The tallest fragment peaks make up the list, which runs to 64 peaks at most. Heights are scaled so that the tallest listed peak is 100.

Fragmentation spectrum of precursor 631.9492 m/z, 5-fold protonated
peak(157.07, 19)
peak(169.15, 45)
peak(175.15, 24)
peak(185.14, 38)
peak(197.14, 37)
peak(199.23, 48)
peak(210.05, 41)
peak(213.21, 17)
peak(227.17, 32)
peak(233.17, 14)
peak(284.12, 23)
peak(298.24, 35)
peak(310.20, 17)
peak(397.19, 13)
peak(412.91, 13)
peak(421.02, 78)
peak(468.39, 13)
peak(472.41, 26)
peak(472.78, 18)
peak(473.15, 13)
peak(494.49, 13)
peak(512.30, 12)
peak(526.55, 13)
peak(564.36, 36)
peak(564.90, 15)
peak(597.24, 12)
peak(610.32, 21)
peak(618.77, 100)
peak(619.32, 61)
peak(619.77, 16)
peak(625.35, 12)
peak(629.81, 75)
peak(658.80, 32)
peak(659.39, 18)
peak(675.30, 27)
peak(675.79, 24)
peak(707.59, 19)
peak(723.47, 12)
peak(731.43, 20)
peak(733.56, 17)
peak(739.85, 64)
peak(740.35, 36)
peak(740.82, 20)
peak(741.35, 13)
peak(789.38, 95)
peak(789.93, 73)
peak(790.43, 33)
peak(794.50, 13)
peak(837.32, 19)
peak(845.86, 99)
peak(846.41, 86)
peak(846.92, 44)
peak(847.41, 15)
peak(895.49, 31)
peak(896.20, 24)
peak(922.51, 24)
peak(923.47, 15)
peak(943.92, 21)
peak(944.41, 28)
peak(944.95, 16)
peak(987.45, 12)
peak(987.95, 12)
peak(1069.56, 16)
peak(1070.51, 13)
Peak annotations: y1-H2O at 157.07; y1 at 175.15; a2 at 199.23; b2 at 227.17; b3 at 298.24; b5 at 468.39; y15+++ at 564.36; y11++ at 618.77; y17+++ at 629.81; y18+++ at 658.80; b8 at 723.47; b15++ at 733.56; b16++ at 789.93; b9 at 794.50; y15++ at 845.86; y16++ at 895.49; b10 at 922.51; b10 isotope at 923.47; y17++ at 944.41; y18++ at 987.95; b11 at 1069.56; b11 isotope at 1070.51
Best match: IIALGPTGAQFLSPVIVEIPHFASHGRGDR
How sure: 99%
Calculated mass: 3154.7040 Da | Mass error: +1.8 ppm | Cleavages seen: 14 of 29 | Source protein: Ankyrin-1 (ANK1, P16157) | Location: 975-1004 | Protein's organism: Homo sapiens | Order not shown by the fragments: L4-G5, P6-G8, V17-I19, P20-D29

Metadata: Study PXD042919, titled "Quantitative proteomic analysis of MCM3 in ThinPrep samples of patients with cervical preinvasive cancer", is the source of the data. The material is from Homo sapiens. Pilot clinical proteomics study testing whether proteins measured in residual ThinPrep cervical cytology samples (notably MCM3 and EVPL) can discriminate women with no lesion (NILM), ASC-US and low-grade lesion or worse (≥LSIL). These runs are the label-free DDA shotgun analyses of individual patient ThinPrep samples, measured in monthly batches on two Orbitrap instruments; targeted PRM was used for quantification. Experimental condition: material: cervical cytology cells (ThinPrep liquid-based sample); method: Orbitrap Fusion Lumos, DDA. The protein sample was treated with trypsin for digestion. The fragment scans are low resolution (about ±0.5 m/z).